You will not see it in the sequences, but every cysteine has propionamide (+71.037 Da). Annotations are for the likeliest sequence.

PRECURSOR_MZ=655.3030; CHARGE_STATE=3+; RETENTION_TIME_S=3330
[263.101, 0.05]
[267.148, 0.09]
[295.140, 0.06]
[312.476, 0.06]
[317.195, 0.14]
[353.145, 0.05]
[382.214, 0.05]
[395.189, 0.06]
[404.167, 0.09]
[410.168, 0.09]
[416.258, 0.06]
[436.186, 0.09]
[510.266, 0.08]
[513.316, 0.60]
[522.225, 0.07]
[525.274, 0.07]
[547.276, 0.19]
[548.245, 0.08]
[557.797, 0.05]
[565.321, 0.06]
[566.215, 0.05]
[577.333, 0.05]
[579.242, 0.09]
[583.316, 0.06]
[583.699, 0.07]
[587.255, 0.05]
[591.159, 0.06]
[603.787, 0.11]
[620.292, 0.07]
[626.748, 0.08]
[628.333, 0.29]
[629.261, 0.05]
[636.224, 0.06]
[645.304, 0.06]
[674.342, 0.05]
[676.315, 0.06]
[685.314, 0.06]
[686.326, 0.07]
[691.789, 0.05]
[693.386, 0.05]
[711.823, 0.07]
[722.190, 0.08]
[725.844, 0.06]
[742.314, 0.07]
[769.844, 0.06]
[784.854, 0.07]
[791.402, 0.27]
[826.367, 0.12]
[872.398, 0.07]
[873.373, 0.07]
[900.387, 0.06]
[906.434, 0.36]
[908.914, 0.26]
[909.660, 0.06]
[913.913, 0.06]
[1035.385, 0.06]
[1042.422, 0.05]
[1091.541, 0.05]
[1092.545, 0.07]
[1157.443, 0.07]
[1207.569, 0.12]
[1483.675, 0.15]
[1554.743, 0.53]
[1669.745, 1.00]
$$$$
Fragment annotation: 317.195 y3+ +AAR | 416.258 y4+ +V | 513.316 y5+ +P | 628.333 y6+ +D | 791.402 y7+ +Y | 906.434 y8+ +D | 1091.541 y10+ +GK | 603.787 y11++ +D | 685.314 y12++ +Y | 1483.675 y13+ +N | 1554.743 y14+ +A | 1669.745 y15+ +D | 908.914 y16++ +F | 295.140 b2+ +FF | 410.168 b3+ +D | 587.255 b10++ | 676.315 y12-H2O++ | 826.367 y15-H2O++ | 900.387 y16-NH3++ | 267.148 a2+ | 263.101 int FD | 1092.545 y10+ isotope
Proposed peptides:
1. FFDANYDGKDYDPVAAR (near certain)
Modifications: none
Molecular formula: C89H122N22O29
Calculated monoisotopic mass: 1962.8748 Da
Bonds covered: 13 of 16
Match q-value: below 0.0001
Protein: Microtubule-associated protein RP/EB family member 1 (MAPRE1, Q15691)
Protein positions: 114-130
Organism: Homo sapiens
Residues whose order the peaks leave open: G8-K9, A15-R17

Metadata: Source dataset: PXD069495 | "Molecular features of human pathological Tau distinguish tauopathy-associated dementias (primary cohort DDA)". The biological source of the sample is Homo sapiens. Sample conditions: material: cerebral cortex; clinical group: Alzheimer disease; extract: sarkosyl-insoluble fraction. The peptides result from digestion with trypsin. For these measurements the instrument was timsTOF Pro.